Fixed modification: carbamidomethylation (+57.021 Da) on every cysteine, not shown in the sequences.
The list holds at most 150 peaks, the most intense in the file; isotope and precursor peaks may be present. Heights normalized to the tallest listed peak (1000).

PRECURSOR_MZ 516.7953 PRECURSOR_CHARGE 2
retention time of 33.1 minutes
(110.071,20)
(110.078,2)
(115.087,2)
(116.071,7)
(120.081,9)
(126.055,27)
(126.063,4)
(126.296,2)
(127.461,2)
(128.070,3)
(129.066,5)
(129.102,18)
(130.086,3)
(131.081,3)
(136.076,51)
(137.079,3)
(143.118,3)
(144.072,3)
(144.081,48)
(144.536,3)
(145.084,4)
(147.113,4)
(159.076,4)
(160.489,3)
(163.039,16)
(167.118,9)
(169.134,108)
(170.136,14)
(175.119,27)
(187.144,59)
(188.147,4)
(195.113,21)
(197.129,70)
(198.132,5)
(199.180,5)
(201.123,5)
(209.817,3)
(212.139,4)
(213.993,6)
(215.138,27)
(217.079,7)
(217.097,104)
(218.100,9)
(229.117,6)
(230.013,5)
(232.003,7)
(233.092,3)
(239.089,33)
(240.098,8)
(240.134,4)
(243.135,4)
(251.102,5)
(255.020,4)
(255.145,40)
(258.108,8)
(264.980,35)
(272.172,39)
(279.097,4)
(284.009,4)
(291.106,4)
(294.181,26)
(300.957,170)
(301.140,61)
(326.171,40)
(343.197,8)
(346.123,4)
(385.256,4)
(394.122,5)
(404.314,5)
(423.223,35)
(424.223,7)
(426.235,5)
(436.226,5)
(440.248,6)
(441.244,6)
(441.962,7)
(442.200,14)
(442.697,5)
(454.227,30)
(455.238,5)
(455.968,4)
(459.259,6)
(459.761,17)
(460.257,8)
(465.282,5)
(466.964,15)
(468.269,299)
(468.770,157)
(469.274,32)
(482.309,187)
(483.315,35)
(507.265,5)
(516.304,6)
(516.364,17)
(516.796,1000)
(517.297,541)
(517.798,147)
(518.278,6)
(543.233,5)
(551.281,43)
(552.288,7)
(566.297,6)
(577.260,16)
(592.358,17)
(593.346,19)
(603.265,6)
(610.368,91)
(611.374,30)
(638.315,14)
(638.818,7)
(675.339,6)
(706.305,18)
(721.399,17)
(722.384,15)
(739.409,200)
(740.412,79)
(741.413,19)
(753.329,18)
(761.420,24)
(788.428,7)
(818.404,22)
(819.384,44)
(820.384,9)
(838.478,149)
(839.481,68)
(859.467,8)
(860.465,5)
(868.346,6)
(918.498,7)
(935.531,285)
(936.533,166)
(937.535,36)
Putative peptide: PPVEQPLPR [very strong]
Mods: none | Molecular formula: C47H77N13O13 | Calculated mass: 1031.5764 Da | Mass error: -0.3 ppm | Matched intensity: 78% | Backbone bonds with an ion: 8 of 8 | Observed mass: 1031.576 Da | Stretches of unproven order: none
What each peak is: a2 (167.118); int(PV-CO) (169.134); int(PV-CO) iso1 (170.136); y1 (175.119); b2 (195.113); int(PV) (197.129); int(PV) iso1 (198.132); int(VE-CO) (201.123); int(VE) (229.117); int(EQ-H2O) (240.098); y2-NH3 (255.145); int(EQ) (258.108); y2 (272.172); b3 (294.181); int(PVE) (326.171); y3 (385.256); b4 (423.223); b4 iso1 (424.223); int(PVEQ) (454.227); y8-H2O 2+ (459.259); y4-NH3 (465.282); y8 2+ (468.269); y8 2+ iso1 (468.770); y8 2+ iso2 (469.274); y4 (482.309); y4 iso1 (483.315); precursor 2+ (516.796); precursor 2+ iso1 (517.297); precursor 2+ iso2 (517.798); b5 (551.281); b5 iso1 (552.288); y5-NH3 (593.346); y5 (610.368); y5 iso1 (611.374); y6-H2O (721.399); y6-NH3 (722.384); y6 (739.409); y6 iso1 (740.412); y6 iso2 (741.413); b7 (761.420); y7 (838.478); y7 iso1 (839.481); y8-NH3 (918.498); y8 (935.531); y8 iso1 (936.533); y8 iso2 (937.535)

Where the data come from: The sample under study is from Homo sapiens. Fragmentation used: HCD.